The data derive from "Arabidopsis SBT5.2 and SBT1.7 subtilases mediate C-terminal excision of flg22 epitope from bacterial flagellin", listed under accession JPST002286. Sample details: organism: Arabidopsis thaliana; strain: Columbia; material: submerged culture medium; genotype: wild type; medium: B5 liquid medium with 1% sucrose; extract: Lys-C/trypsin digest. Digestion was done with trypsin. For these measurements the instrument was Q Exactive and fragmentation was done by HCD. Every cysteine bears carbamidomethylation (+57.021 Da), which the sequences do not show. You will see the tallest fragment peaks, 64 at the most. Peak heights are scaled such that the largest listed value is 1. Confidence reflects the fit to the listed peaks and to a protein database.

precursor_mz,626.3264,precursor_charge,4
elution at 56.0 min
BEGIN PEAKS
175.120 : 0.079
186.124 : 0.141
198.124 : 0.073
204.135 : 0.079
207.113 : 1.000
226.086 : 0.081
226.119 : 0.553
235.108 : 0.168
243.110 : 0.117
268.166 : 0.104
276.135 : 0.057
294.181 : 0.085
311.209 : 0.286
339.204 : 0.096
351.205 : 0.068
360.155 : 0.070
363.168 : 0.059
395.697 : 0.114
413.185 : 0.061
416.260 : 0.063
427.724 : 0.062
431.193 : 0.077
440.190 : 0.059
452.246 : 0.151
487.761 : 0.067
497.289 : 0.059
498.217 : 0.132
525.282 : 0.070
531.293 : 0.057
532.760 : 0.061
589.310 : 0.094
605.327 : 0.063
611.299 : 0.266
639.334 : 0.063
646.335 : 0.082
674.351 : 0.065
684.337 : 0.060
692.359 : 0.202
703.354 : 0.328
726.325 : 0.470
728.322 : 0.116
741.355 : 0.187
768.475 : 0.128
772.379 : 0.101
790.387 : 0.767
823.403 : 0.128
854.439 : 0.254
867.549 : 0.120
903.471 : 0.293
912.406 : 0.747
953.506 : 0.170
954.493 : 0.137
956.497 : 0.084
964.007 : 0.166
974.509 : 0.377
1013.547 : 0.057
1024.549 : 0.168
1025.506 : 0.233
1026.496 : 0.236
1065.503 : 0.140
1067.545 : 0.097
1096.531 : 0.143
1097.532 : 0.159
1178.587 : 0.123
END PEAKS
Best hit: SFQNVGLDRPSDLVALSGGHTFGK
Match probability: 99%
Calculated mass: 2501.2663 Da
Precursor mass error: +4.1 ppm
Share of listed intensity explained: 42%
Backbone bonds with an ion: 13 of 23
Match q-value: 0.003
Precursor neutral mass: 2501.276 Da
Fragment matches:
ion	m/z
a2	207.113
y8	790.387
y10	974.509
y7	703.354
y9	903.471
b2	235.108
y19^2	964.007
b10-NH3	1097.532
y2-H2O	186.124
b23^2	1178.587
internal QN	243.110
y8^2	395.697
y8-H2O	772.379
b21-H2O^2	1067.545
y5	589.310
y10-H2O	956.497
y6	646.335
y2	204.135
y3	351.205
y10^2	487.761
b3	363.168
y20^2	1013.547
internal FQ	276.135